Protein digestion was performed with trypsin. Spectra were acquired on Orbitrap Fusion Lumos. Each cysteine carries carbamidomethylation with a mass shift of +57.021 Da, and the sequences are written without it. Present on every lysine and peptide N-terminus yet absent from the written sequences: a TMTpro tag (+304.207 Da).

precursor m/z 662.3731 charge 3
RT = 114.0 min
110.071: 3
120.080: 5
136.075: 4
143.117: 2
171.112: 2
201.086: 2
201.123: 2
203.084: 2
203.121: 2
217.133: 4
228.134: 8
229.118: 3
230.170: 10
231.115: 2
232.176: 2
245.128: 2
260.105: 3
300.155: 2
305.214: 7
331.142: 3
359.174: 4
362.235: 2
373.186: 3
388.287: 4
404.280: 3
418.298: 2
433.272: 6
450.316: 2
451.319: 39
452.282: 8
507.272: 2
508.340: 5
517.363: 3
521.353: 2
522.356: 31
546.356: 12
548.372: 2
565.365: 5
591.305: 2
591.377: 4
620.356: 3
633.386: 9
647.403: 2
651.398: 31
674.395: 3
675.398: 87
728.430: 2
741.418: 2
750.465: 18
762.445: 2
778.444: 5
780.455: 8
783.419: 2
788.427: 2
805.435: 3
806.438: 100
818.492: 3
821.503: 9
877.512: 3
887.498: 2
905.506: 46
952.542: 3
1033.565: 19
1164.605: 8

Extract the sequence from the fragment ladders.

Precursor: m/z 662.3731; charge: 3+; neutral mass: 1984.097 Da.

For the y series, read from the C-terminus and start from water plus a proton (19.018):
y1 451.319: +432.301 = K(+304.21)
y2 522.356: +71.037 = A
y3 651.398: +129.042 = E
y4 750.465: +99.067 = V
y5 821.503: +71.038 = A
y6 952.542: +131.039 = M
How far from the last y ion to MH+? 1032.56 = an unresolved gap

Reading the b ions from the N-terminus, with a proton (1.007) as the start:
b1 362.235: +361.228 = G with the terminal +304.21
b2 433.272: +71.037 = A
b3 546.356: +113.084 = L/I
b4 675.398: +129.042 = E
b5 806.438: +131.040 = M
b6 905.506: +99.068 = V
b7 1033.565: +128.059 = Q
b8 1164.605: +131.040 = M

GALEMVQMAVEAK matches; calculated mass 1984.098 Da. The steps do not tell L from I, so the letters chosen there are not shown by the ladders.

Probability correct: 99%
Matched peaks:
m/z 451.319: y1
m/z 522.356: y2
m/z 651.398: y3
m/z 750.465: y4
m/z 821.503: y5
m/z 952.542: y6
m/z 362.235: b1
m/z 433.272: b2
m/z 546.356: b3
m/z 675.398: b4
m/z 806.438: b5
m/z 905.506: b6
m/z 1033.565: b7
m/z 1164.605: b8
m/z 633.386: y3-18
m/z 788.427: b5-18
m/z 887.498: b6-18
m/z 647.403: a4
m/z 778.444: a5
m/z 877.512: a6
m/z 143.117: internal-AV-28
m/z 171.112: internal-AV
m/z 201.086: internal-EA
m/z 201.123: internal-VE-28
m/z 203.084: internal-MA
m/z 203.121: internal-MV-28
m/z 228.134: internal-VQ
m/z 229.118: internal-VE
m/z 231.115: internal-MV
m/z 260.105: internal-QM
m/z 300.155: internal-AVE
m/z 331.142: internal-QMA
m/z 359.174: internal-MVQ
m/z 305.214: whole tag